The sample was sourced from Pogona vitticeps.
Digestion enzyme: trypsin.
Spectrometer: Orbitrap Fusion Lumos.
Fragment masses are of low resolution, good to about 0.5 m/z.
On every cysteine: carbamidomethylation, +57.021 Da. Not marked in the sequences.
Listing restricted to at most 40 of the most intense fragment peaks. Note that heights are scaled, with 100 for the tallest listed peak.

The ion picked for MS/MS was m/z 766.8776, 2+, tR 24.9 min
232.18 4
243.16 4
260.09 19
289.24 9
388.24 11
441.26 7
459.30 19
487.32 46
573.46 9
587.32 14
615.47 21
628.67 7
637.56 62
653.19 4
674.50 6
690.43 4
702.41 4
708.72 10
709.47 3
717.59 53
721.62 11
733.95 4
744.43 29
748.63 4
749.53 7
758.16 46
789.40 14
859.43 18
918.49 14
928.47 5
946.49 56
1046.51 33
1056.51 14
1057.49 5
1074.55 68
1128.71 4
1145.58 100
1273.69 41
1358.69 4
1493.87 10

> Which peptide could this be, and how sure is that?
VCKAQSDEKPQSR
Est. probability: 99%

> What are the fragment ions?
| m/z | ion |
|---|---|
| 232.18 | a2 |
| 243.16 | b2-NH3 |
| 260.09 | b2 |
| 388.24 | b3 |
| 441.26 | b4-H2O |
| 459.30 | b4 |
| 487.32 | y4 |
| 573.46 | y10 2+ |
| 587.32 | b5 |
| 615.47 | y5 |
| 637.56 | y11 2+ |
| 674.50 | b6 |
| 717.59 | y12 2+ |
| 744.43 | y6 |
| 758.16 | parent-H2O 2+ |
| 789.40 | b7 |
| 859.43 | y7 |
| 918.49 | b8 |
| 928.47 | y8-H2O |
| 946.49 | y8 |
| 1046.51 | b9 |
| 1056.51 | y9-H2O |
| 1074.55 | y9 |
| 1145.58 | y10 |
| 1273.69 | y11 |
| 1358.69 | b12 |

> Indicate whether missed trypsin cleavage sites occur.
Yes, 1: after K3.